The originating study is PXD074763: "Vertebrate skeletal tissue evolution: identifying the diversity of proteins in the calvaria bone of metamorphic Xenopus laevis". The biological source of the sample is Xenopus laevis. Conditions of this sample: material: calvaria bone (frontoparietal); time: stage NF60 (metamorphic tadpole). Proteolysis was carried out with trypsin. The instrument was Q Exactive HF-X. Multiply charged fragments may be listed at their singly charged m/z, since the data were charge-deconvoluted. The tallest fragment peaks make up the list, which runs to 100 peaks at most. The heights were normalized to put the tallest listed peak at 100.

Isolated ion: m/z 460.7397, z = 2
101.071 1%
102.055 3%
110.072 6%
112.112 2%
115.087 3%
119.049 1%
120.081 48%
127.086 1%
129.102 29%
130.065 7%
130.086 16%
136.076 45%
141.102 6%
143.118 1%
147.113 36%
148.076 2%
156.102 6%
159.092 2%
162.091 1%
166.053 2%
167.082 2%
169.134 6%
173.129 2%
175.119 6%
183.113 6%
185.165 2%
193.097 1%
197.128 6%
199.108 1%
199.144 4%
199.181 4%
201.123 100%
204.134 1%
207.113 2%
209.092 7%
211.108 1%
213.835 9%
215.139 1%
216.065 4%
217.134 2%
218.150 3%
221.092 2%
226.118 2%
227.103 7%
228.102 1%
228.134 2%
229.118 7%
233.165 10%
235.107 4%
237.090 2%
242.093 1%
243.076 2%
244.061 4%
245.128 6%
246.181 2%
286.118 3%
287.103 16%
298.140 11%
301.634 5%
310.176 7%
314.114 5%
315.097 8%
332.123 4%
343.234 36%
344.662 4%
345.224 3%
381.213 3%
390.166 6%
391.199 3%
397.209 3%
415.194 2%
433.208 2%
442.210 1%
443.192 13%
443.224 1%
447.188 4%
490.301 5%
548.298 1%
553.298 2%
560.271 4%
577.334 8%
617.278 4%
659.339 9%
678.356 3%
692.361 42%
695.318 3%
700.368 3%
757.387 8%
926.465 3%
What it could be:
  DIDSFPVK (0.90)
  DLDSFPVK (0.05)
The sequence fits with Ile and with Leu.
Modifications: none
Monoisotopic mass: 919.4651 Da
Precursor mass error: -0.3 ppm
Bond coverage: 6 of 7
Observed mass: 919.465 Da
Fragment matches, assuming the first:
| m/z | ion |
|---|---|
| 120.081 | imm. F |
| 129.102 | y1-18 |
| 130.086 | y1-17 |
| 147.113 | y1 |
| 169.134 | internal PV-28 |
| 197.128 | internal PV |
| 201.123 | a2 |
| 207.113 | internal SF-28 |
| 211.108 | b2-18 |
| 217.134 | internal FP-28 |
| 229.118 | b2 |
| 235.107 | internal SF |
| 245.128 | internal FP |
| 246.181 | y2 |
| 343.234 | y3 |
| 447.188 | internal DSFP |
| 490.301 | y4 |
| 577.334 | y5 |
| 692.361 | y6 |